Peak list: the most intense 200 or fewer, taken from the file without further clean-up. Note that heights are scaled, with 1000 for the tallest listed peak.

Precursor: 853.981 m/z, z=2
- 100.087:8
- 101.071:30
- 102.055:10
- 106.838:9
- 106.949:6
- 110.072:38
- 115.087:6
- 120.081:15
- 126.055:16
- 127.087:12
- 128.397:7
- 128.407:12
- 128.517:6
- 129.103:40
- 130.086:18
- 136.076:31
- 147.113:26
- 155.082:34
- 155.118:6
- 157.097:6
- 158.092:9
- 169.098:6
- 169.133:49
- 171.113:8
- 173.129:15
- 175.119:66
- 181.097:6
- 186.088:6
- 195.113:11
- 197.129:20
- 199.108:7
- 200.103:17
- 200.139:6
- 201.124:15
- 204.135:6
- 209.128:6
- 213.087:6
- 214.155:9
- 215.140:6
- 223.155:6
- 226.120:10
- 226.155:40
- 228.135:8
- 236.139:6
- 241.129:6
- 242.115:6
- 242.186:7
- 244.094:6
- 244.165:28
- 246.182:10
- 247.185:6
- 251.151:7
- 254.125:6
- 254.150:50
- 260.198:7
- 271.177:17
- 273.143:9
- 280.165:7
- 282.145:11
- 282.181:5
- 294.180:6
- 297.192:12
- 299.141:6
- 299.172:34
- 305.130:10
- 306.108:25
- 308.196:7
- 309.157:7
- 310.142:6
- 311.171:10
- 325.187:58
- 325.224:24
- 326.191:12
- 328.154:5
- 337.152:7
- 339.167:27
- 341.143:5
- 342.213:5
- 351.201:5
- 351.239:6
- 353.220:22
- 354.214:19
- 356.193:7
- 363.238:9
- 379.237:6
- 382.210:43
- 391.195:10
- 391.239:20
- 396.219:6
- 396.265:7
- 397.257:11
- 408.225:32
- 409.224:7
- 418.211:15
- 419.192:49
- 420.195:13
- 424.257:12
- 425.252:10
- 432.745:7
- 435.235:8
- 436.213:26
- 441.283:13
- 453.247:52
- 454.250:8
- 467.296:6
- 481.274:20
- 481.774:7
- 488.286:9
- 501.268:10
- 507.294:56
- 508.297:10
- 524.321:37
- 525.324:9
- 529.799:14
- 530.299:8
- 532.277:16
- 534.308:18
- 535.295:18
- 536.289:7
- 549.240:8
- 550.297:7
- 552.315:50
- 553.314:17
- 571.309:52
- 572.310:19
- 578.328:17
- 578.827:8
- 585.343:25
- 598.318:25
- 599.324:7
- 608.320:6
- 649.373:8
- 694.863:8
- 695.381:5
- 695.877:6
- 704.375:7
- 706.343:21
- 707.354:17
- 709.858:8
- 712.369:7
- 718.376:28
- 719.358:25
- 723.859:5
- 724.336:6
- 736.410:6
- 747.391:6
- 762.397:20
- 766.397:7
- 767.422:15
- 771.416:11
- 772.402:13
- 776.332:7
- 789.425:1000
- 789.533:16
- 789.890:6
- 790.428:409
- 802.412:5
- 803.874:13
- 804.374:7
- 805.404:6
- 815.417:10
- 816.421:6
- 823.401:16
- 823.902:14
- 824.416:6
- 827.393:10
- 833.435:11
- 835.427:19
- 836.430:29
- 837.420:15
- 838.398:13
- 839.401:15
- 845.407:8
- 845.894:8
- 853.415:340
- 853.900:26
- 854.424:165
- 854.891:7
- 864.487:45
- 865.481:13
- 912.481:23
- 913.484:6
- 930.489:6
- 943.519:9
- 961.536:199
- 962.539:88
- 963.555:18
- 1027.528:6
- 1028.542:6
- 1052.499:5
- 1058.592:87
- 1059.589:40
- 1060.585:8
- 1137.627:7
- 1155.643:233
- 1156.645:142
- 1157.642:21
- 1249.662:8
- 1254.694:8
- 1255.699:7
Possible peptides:
  GPVQAVPPPPPVPTEPK: very strong, 99%
Mods: none
Monoisotopic mass: 1705.9403 Da
Share of listed intensity explained: 33%
Termini: one end was not made by the enzyme
Identified fragments: 101.071 = imm(Q), 102.055 = imm(E), 127.087 = a_2, 129.103 = y_1-H2O, 130.086 = y_1-NH3, 147.113 = y_1, 155.082 = b_2, 226.155 = a_3, 236.139 = b_3-H2O, 244.165 = y_2, 254.150 = b_3, 294.180 = int(VPP), 299.172 = int(VQA), 325.187 = int(PVQ), 326.191 = int(PVQ) isotope, 354.214 = a_4, 382.210 = b_4, 425.252 = a_5, 432.745 = y_8++, 435.235 = b_5-H2O, 453.247 = b_5, 454.250 = b_5 isotope, 481.274 = y_9++, 481.774 = y_9++ isotope, 488.286 = int(PPPPV), 524.321 = a_6, 525.324 = a_6 isotope, 529.799 = y_10++, 530.299 = y_10++ isotope, 534.308 = b_6-H2O, 535.295 = b_6-NH3, 552.315 = b_6, 553.314 = b_6 isotope, 571.309 = y_5, 572.310 = y_5 isotope, 578.328 = y_11++, 578.827 = y_11++ isotope, 585.343 = int(PPPPPV), 649.373 = b_7, 767.422 = y_7, 864.487 = y_8, 943.519 = y_9-H2O, 961.536 = y_9, 962.539 = y_9 isotope, 1058.592 = y_10, 1059.589 = y_10 isotope, 1060.585 = y_10 2nd isotope, 1137.627 = y_11-H2O, 1155.643 = y_11, 1156.645 = y_11 isotope, 1157.642 = y_11 2nd isotope

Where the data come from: Sample origin: Homo sapiens. Conditions of this sample: strain: VCaP; material: prostate cancer cell line. Peptides were generated by digestion with trypsin. Fragmentation was carried out by HCD, with Q Exactive Plus as the instrument.